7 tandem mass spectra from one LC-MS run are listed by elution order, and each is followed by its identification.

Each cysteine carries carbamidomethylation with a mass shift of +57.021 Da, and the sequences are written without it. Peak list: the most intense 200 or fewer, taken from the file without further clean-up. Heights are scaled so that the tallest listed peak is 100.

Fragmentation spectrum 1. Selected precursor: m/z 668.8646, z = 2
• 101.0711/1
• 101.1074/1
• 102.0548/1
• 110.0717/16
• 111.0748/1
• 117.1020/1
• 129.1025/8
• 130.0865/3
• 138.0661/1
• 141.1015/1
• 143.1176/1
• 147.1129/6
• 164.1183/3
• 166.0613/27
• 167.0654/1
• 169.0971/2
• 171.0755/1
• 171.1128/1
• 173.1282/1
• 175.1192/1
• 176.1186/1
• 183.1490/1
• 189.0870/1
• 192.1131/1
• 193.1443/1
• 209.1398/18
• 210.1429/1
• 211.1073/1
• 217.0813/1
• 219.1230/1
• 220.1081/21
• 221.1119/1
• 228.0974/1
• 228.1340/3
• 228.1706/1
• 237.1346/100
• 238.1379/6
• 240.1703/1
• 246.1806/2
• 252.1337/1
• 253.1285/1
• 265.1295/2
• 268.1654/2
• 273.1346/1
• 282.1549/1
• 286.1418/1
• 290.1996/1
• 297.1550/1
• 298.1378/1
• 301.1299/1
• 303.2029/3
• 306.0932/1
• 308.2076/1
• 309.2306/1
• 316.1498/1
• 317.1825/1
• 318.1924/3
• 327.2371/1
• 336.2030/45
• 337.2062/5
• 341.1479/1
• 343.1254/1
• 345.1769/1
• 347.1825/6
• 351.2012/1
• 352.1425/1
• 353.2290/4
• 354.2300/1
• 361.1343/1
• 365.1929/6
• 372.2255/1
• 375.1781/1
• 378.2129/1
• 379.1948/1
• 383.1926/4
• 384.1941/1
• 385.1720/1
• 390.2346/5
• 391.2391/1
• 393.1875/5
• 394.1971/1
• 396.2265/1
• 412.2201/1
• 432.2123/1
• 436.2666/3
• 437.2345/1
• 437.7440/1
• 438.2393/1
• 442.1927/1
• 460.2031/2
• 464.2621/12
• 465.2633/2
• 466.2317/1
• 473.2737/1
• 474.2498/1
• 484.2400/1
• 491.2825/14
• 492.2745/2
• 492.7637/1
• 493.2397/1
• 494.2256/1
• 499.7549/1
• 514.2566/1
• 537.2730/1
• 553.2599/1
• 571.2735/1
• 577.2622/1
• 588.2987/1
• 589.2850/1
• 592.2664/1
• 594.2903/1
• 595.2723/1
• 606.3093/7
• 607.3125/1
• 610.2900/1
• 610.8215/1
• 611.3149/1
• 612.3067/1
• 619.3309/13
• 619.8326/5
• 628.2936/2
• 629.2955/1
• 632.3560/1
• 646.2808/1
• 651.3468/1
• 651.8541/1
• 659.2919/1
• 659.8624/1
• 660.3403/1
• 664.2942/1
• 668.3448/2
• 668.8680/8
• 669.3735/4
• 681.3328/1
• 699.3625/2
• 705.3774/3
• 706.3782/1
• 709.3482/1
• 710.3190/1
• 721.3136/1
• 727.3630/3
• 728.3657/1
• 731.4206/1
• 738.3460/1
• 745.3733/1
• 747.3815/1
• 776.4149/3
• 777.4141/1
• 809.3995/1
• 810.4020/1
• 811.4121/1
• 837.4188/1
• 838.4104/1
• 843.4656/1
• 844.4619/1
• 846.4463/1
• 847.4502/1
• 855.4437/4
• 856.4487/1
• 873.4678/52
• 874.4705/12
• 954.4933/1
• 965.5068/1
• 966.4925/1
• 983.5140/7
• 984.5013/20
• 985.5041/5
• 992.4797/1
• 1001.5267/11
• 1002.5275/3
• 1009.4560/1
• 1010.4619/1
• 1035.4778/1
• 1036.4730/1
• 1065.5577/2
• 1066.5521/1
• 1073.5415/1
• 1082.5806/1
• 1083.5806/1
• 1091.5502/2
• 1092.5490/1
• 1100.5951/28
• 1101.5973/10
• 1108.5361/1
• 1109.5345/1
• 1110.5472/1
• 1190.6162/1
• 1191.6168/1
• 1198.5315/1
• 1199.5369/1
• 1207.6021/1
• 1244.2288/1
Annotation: 147.1129: y1 +K | 246.1806: y2 +V | 303.2029: y3 +G | 390.2346: y4 +S | 491.2825: y5 +T | 606.3093: y6 +D | 705.3774: y7 +V | 776.4149: y8 +A | 873.4678: y9 +P | 437.2345: y9++ | 1001.5267: y10 +Q | 1100.5951: y11 +V | 619.3309: y12++ +H | 237.1346: b2 +VH | 336.2030: b3 +V | 464.2621: b4 +Q | 632.3560: b6 +PA | 731.4206: b7 +V | 846.4463: b8 +D | 474.2498: b9++ +T | 1091.5502: b11 +SG | 1190.6162: b12 +V | 129.1025: y1-H2O | 130.0865: y1-NH3 | 228.1706: y2-H2O | 372.2255: y4-H2O | 473.2737: y5-H2O | 588.2987: y6-H2O | 589.2850: y6-NH3 | 983.5140: y10-H2O | 984.5013: y10-NH3 | 1082.5806: y11-H2O | 610.8215: y12-NH3++ | 219.1230: b2-H2O | 318.1924: b3-H2O | 1073.5415: b11-H2O | 537.2730: b11-H2O++ | 209.1398: a2 | 308.2076: a3 | 436.2666: a4 | 659.8624: precursor-H2O++ | 668.8680: precursor++ | 141.1015: PA-CO internal | 143.1176: AV-CO internal | 169.0971: PA internal | 171.0755: TS-H2O internal | 171.1128: AV internal | 189.0870: TS internal | 217.0813: DT internal | 228.1340: VQ internal | 268.1654: PAV internal | 286.1418: AVD internal | 297.1550: QPA internal | 298.1378: VDT-H2O internal | 316.1498: VDT internal | 345.1769: TSGV internal | 361.1343: DTSG internal | 365.1929: HVQ internal | 383.1926: PAVD internal | 396.2265: VQPA internal | 484.2400: PAVDT internal | 571.2735: PAVDTS internal | 101.0711: imm Q | 101.1074: imm K | 110.0717: imm H | 111.0748: imm H isotope | 210.1429: a2 isotope | 238.1379: b2 isotope | 337.2062: b3 isotope | 384.1941: PAVD internal isotope | 391.2391: y4 isotope | 465.2633: b4 isotope | 607.3125: y6 isotope | 619.8326: y12++ isotope | 669.3735: precursor++ isotope | 706.3782: y7 isotope | 777.4141: y8 isotope | 847.4502: b8 isotope | 874.4705: y9 isotope | 985.5041: y10-NH3 isotope | 1002.5275: y10 isotope | 1083.5806: y11-H2O isotope | 1092.5490: b11 isotope | 1101.5973: y11 isotope | 1191.6168: b12 isotope
ID: VHVQPAVDTSGVK
Chance of being right: 0.99
PTMs: none; Molecular formula: C58H97N17O19; Theoretical neutral mass: 1335.7147 Da; Error: -0.0 ppm; Bond coverage: 12 of 12; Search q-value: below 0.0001

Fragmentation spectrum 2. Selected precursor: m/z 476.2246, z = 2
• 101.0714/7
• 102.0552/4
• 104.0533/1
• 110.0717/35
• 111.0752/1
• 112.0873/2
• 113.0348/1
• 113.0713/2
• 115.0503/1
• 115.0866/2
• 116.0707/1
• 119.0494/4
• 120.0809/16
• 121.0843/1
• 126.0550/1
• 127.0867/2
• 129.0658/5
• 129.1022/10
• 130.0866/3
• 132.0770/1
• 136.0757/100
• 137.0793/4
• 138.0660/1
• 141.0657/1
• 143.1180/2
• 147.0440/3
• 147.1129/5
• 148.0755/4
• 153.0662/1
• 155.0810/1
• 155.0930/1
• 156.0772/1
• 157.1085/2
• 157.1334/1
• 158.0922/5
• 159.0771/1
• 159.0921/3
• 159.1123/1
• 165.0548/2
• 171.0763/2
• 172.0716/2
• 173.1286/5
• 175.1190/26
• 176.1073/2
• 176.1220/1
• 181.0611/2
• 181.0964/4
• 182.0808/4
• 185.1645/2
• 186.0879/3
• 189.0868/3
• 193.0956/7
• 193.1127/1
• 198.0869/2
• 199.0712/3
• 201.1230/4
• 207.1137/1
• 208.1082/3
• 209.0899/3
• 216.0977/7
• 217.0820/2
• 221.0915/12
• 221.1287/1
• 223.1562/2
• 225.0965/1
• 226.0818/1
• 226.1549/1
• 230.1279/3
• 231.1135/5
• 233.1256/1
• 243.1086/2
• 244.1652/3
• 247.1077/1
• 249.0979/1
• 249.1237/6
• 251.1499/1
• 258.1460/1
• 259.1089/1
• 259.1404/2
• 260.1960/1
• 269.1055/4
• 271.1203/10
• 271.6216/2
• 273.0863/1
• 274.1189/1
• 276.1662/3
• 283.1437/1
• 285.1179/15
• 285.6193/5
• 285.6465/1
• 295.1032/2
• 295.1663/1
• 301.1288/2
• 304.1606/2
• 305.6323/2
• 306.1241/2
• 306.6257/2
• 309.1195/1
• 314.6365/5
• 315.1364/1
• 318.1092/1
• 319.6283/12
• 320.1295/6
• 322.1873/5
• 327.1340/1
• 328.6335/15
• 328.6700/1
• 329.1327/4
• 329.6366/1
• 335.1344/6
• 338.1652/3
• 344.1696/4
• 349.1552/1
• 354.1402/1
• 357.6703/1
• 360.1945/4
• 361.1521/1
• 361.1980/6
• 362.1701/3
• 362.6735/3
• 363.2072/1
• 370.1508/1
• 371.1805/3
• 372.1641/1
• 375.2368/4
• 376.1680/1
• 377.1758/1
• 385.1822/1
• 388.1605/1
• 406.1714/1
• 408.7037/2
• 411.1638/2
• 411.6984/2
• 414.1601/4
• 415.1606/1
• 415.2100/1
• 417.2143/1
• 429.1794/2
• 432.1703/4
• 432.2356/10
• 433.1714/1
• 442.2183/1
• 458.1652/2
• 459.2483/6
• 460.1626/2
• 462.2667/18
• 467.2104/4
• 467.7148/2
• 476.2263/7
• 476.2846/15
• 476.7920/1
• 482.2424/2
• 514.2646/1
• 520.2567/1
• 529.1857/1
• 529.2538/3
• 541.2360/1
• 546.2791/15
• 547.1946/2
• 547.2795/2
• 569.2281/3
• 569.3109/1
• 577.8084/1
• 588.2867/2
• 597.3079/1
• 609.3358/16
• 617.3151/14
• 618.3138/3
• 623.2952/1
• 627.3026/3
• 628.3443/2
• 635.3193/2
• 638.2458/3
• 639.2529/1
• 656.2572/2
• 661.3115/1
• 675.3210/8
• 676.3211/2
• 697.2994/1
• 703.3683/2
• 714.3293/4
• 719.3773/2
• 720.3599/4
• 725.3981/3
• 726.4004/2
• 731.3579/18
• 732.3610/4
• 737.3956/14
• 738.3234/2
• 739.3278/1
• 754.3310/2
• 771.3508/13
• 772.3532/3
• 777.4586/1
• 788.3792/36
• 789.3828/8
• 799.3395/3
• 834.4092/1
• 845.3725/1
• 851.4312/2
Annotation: 175.1190: y1 +R | 361.1980: y2 +W | 432.2356: y3 +A | 546.2791: y4 +N | 617.3151: y5 +A | 731.3579: y6 +N | 788.3792: y7 +G | 221.0915: b2 +YG | 335.1344: b3 +N | 406.1714: b4 +A | 157.1085: y1-H2O | 158.0922: y1-NH3 | 344.1696: y2-NH3 | 415.2100: y3-NH3 | 529.2538: y4-NH3 | 714.3293: y6-NH3 | 357.6703: y6-NH3++ | 771.3508: y7-NH3 | 318.1092: b3-NH3 | 388.1605: b4-H2O | 193.0956: a2 | 476.2263: precursor++ | 172.0716: GN internal | 186.0879: NA internal | 243.1086: GNA internal | 372.1641: NAW internal | 112.0873: imm R-NH3 | 136.0757: imm Y | 159.0921: imm W | 137.0793: imm Y isotope | 176.1220: y1 isotope | 547.2795: y4 isotope | 618.3138: y5 isotope | 732.3610: y6 isotope | 772.3532: y7-NH3 isotope | 789.3828: y7 isotope
ID: YGNANAWR
Chance of being right: 0.99
PTMs: none; Molecular formula: C42H58N14O12; Theoretical neutral mass: 950.4359 Da; Error: -1.3 ppm; Bond coverage: 7 of 7; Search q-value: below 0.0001

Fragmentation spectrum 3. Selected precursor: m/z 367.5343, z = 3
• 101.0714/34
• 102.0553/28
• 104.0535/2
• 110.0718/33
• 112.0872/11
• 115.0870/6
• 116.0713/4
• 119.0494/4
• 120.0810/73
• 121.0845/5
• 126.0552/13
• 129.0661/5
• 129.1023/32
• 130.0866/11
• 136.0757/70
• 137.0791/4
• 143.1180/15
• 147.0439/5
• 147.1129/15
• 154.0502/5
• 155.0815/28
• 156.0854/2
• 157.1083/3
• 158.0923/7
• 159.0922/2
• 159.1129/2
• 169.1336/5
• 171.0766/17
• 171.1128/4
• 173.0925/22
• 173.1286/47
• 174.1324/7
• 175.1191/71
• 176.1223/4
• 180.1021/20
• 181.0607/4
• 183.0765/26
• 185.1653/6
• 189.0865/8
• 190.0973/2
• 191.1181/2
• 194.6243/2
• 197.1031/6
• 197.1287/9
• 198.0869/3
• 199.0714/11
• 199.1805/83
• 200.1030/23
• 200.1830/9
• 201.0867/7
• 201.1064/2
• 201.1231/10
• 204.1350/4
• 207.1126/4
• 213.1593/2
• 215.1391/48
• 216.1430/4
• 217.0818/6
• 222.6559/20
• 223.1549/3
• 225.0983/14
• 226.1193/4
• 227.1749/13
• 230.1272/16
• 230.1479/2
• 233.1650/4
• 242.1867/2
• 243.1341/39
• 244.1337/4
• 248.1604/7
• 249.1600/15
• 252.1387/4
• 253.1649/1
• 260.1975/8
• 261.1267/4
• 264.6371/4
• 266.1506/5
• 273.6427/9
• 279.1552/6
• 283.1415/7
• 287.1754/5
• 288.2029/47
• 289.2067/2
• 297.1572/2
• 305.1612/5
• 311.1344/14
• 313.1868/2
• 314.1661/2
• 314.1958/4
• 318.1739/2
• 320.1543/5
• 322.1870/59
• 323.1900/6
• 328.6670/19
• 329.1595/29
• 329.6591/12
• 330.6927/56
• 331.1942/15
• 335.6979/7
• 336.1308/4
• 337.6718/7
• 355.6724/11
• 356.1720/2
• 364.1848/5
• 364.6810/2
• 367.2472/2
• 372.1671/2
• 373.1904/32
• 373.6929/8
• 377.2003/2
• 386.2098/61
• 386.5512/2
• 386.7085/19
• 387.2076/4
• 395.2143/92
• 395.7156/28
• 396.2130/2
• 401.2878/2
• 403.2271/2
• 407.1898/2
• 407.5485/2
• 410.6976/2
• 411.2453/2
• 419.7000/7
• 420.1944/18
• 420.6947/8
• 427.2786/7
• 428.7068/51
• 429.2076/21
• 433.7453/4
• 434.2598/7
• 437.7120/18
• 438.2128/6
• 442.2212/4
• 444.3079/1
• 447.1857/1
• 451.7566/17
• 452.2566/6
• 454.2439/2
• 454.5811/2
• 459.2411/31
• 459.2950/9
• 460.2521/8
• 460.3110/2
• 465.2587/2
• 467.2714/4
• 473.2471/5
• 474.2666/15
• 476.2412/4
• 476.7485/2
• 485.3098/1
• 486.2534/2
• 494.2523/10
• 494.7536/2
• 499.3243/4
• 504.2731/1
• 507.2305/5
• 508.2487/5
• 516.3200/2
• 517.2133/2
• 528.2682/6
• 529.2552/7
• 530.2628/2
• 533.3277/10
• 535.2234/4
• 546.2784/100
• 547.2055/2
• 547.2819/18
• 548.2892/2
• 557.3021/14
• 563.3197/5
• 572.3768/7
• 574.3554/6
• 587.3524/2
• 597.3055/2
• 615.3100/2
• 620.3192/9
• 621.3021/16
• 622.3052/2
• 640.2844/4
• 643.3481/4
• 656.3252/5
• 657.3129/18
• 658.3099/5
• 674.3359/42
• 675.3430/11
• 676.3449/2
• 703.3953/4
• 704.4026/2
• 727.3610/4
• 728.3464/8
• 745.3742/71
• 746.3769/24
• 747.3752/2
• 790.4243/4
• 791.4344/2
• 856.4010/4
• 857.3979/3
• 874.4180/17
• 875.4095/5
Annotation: 175.1191: y1 +R | 322.1870: y2 +F | 459.2411: y3 +H | 230.1272: y3++ | 546.2784: y4 +S | 273.6427: y4++ | 674.3359: y5 +Q | 337.6718: y5++ | 745.3742: y6 +A | 373.1904: y6++ | 874.4180: y7 +E | 437.7120: y7++ | 494.2523: y8++ +L | 227.1749: b2 +LL | 157.1083: y1-H2O | 158.0923: y1-NH3 | 305.1612: y2-NH3 | 442.2212: y3-NH3 | 528.2682: y4-H2O | 529.2552: y4-NH3 | 264.6371: y4-H2O++ | 656.3252: y5-H2O | 657.3129: y5-NH3 | 328.6670: y5-H2O++ | 329.1595: y5-NH3++ | 727.3610: y6-H2O | 728.3464: y6-NH3 | 364.1848: y6-H2O++ | 364.6810: y6-NH3++ | 856.4010: y7-H2O | 428.7068: y7-H2O++ | 199.1805: a2 | 173.0925: EA-CO internal | 183.0765: EA-H2O internal | 197.1031: SH-CO internal | 200.1030: AQ internal | 201.0867: EA internal | 215.1391: LE-CO internal | 225.0983: SH internal | 243.1341: LE internal | 372.1671: SHF internal | 101.0714: imm Q | 102.0553: imm E | 110.0718: imm H | 112.0872: imm R-NH3 | 120.0810: imm F | 121.0845: imm F isotope | 176.1223: y1 isotope | 200.1830: a2 isotope | 201.1064: AQ internal isotope | 216.1430: LE-CO internal isotope | 323.1900: y2 isotope | 329.6591: y5-NH3++ isotope | 373.6929: y6++ isotope | 429.2076: y7-H2O++ isotope | 438.2128: y7++ isotope | 494.7536: y8++ isotope | 530.2628: y4-NH3 isotope | 547.2819: y4 isotope | 548.2892: y4 2nd isotope | 675.3430: y5 isotope | 676.3449: y5 2nd isotope | 746.3769: y6 isotope | 747.3752: y6 2nd isotope | 857.3979: y7-H2O isotope
ID: LLEAQSHFR
Chance of being right: 0.99
PTMs: none; Molecular formula: C49H77N15O14; Theoretical neutral mass: 1099.5774 Da; Error: +3.3 ppm; Bond coverage: 8 of 8; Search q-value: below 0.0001

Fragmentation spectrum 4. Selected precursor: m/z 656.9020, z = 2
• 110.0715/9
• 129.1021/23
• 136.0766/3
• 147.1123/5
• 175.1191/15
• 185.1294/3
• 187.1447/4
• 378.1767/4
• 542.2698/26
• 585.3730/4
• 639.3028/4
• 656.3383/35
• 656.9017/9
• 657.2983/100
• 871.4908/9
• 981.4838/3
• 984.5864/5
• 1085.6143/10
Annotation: 175.1191: y1 +R | 585.3730: y5 | 871.4908: y8 +GTQ | 984.5864: y9 +L | 656.9017: precursor++
ID: KVTLGTQPTVLR
Chance of being right: 0.90
PTMs: none; Molecular formula: C58H105N17O17; Theoretical neutral mass: 1311.7874 Da; Error: +1.5 ppm; Bond coverage: 4 of 11; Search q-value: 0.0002

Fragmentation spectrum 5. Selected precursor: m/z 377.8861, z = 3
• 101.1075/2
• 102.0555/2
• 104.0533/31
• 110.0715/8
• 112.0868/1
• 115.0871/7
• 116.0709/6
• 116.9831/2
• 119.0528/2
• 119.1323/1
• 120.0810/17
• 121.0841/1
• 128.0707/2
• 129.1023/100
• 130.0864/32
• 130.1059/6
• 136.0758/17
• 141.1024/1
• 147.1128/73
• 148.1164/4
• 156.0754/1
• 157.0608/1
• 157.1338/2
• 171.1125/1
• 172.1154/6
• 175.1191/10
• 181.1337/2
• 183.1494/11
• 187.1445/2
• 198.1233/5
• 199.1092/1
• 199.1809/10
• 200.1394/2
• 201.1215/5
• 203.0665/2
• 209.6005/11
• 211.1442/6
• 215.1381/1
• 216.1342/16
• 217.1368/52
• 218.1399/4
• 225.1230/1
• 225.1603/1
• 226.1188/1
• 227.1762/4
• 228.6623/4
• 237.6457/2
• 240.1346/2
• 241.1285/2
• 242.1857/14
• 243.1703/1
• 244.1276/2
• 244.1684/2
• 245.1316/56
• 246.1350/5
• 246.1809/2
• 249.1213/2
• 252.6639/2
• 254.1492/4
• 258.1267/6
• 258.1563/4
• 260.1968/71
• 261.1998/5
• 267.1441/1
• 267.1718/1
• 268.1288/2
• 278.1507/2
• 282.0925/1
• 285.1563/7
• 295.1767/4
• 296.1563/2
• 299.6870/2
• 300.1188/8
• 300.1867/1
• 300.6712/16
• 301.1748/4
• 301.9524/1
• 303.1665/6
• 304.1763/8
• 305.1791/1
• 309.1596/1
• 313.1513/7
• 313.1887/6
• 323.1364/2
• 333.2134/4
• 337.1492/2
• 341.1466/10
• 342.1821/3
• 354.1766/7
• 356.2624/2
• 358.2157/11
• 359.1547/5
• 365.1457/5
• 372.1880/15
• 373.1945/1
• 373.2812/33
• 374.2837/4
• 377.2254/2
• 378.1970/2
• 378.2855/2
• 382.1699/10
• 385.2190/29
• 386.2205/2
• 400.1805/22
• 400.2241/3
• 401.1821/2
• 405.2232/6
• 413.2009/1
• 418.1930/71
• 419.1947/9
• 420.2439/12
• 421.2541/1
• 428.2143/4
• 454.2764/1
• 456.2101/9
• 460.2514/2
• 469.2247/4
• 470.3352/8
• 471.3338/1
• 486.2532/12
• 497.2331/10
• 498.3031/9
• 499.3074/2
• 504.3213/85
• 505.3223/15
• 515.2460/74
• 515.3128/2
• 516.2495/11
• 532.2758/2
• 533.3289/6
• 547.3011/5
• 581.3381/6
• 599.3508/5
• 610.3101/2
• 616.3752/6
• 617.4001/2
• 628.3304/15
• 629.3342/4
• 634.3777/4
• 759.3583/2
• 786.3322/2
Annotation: 147.1128: y1 +K | 260.1968: y2 +L | 373.2812: y3 +L | 187.1445: y3++ | 504.3213: y4 +M | 252.6639: y4++ | 617.4001: y5 +I | 216.1342: b2 +SK | 303.1665: b3 +S | 418.1930: b4 +D | 209.6005: b4++ | 515.2460: b5 +P | 258.1267: b5++ | 628.3304: b6 +I | 129.1023: y1-H2O | 130.0864: y1-NH3 | 242.1857: y2-H2O | 243.1703: y2-NH3 | 198.1233: b2-H2O | 199.1092: b2-NH3 | 285.1563: b3-H2O | 400.1805: b4-H2O | 497.2331: b5-H2O | 249.1213: b5-H2O++ | 428.2143: b8-NH3++ | 183.1494: PI-CO internal | 199.1809: LL-CO internal | 203.0665: SD internal | 211.1442: PI internal | 217.1368: IM-CO internal | 227.1762: LL internal | 245.1316: IM internal | 300.1188: SDP internal | 342.1821: PIM internal | 358.2157: IML internal | 413.2009: SDPI internal | 101.1075: imm K | 104.0533: imm M | 130.1059: y1-H2O isotope | 148.1164: y1 isotope | 218.1399: IM-CO internal isotope | 246.1350: IM internal isotope | 261.1998: y2 isotope | 374.2837: y3 isotope | 401.1821: b4-H2O isotope | 419.1947: b4 isotope | 505.3223: y4 isotope | 516.2495: b5 isotope | 629.3342: b6 isotope
ID: SKSDPIMLLK
Chance of being right: 0.99
PTMs: none; Molecular formula: C50H90N12O15S; Theoretical neutral mass: 1130.6369 Da; Error: -0.4 ppm; Bond coverage: 8 of 9; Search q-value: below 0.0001

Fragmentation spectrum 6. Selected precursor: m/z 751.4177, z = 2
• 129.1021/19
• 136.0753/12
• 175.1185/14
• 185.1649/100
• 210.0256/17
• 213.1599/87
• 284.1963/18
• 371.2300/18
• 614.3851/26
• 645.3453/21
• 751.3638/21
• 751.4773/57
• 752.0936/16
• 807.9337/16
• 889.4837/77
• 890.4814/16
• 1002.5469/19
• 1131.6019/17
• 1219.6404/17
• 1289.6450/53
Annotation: 614.3851: y5 | 889.4837: y8 +GSM | 1002.5469: y9 +L | 1131.6019: y10 +E | 645.3453: y12++ +AS | 213.1599: b2 +VI | 284.1963: b3 +A | 371.2300: b4 +S | 129.1021: y1-H2O | 185.1649: a2 | 890.4814: y8 isotope
ID: VIASELGSMPELKK
Chance of being right: 0.90
PTMs: none; Molecular formula: C66H116N16O21S; Theoretical neutral mass: 1500.8222 Da; Error: -0.9 ppm; Bond coverage: 6 of 13; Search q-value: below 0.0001

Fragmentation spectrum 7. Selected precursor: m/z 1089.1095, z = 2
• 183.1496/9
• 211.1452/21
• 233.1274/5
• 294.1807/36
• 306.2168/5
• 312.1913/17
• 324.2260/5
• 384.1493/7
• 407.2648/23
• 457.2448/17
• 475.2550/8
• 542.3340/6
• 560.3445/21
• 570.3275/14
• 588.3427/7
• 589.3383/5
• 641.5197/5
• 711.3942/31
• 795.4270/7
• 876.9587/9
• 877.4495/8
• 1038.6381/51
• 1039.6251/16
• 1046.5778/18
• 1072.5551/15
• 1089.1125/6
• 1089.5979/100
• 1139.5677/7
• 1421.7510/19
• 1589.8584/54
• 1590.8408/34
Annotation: 1038.6381: y9 | 1421.7510: y13 | 711.3942: y13++ | 1589.8584: y15 +PA | 795.4270: y15++ | 876.9587: y16++ +Y | 211.1452: b2 +LP | 324.2260: b3 +L | 588.3427: b5 +TY | 1139.5677: b11 | 1590.8408: b15 | 457.2448: y4-NH3 | 306.2168: b3-H2O | 407.2648: b4-H2O | 570.3275: b5-H2O | 183.1496: a2 | 560.3445: a5 | 294.1807: PLT-H2O internal | 312.1913: PLT internal | 384.1493: PNGD internal | 475.2550: PLTY internal
ID: LPLTYPAPNGDPILQLLEGR
Chance of being right: 0.90
PTMs: none; Molecular formula: C100H161N25O29; Theoretical neutral mass: 2176.1892 Da; Error: +7.0 ppm; Bond coverage: 7 of 19; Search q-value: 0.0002

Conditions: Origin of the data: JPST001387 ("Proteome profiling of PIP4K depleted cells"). The sample originates from Homo sapiens. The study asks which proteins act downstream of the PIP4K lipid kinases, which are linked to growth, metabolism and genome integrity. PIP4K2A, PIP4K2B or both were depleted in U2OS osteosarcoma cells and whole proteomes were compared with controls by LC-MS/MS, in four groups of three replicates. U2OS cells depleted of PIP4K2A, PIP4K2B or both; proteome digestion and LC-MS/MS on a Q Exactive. The sample was digested using trypsin. Data acquired on Q Exactive.